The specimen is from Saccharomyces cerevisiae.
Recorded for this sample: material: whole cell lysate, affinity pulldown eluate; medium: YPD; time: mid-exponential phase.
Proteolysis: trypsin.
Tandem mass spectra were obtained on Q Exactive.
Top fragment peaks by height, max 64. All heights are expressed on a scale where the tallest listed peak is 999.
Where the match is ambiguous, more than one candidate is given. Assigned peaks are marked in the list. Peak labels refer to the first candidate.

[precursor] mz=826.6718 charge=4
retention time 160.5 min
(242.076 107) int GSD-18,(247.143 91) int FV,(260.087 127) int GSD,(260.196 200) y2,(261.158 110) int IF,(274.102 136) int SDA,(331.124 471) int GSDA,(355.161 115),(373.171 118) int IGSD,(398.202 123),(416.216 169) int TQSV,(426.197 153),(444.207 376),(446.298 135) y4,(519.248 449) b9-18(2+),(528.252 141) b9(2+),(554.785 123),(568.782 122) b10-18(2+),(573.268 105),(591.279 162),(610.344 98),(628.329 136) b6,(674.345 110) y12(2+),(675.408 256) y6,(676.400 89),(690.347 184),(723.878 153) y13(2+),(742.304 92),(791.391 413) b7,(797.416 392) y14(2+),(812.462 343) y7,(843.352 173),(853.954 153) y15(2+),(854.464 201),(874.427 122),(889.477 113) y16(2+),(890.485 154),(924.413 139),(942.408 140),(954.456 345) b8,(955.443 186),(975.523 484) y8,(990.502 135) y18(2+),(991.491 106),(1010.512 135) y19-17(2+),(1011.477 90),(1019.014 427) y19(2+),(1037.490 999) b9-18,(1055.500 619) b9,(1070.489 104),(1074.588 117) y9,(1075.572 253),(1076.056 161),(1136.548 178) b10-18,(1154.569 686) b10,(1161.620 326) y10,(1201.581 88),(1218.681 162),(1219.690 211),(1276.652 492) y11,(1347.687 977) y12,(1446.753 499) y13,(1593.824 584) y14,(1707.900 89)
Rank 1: LVDKGDYYTVIGSDAIFVADSVYHTQSVLK
Confidence in the match: 99%
Alternative assignments: none in contention
Elemental formula: C151H231N35O48; Theoretical neutral mass: 3302.6711 Da; Precursor mass error: -3.9 ppm; Protein: DNA mismatch repair protein MSH2 (MSH2, P25847); Organism: Saccharomyces cerevisiae; Order not shown by the fragments: L1-D6, S13-D14, T25-Q26, S27-V28, L29-K30